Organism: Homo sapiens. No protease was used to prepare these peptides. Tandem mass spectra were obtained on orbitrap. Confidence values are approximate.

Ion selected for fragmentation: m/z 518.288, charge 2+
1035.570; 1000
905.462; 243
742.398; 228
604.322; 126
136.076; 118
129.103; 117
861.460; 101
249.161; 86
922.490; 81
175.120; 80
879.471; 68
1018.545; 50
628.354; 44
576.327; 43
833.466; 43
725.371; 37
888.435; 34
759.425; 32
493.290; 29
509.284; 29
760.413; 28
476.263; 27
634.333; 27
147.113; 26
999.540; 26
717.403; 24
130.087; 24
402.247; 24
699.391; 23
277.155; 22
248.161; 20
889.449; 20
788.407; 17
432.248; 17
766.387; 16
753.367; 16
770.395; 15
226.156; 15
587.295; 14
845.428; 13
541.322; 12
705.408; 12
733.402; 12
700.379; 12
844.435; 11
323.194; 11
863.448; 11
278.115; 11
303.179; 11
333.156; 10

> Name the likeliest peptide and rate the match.
IYNSRVQR
How sure: 99%
Runners-up: none

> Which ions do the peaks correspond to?
precursor at 1035.57; y_7-NH3 at 905.46; y_6-NH3 at 742.40; Imm-Y at 136.08; b_7 at 861.46; a_2 at 249.16; y_7 at 922.49; y_1 at 175.12; y_5-NH3 at 628.35; a_7 at 833.47; y_6 at 759.43; precursor-H2O 2+ at 509.28; b_5 at 634.33; y_3 at 402.25; b_2 at 277.16; y_4-NH3 at 541.32; a_6 at 705.41; b_6 at 733.40; b_7-NH3 at 844.44; y_5 2+ at 323.19; y_2 at 303.18
Likely also present: RVYGQPSTK (2+), giving y_1 at 147.11; y_2 at 248.16; y_4 at 432.25; b_4 at 476.26; b_5 at 604.32; b_7 at 788.41; b_8 at 889.45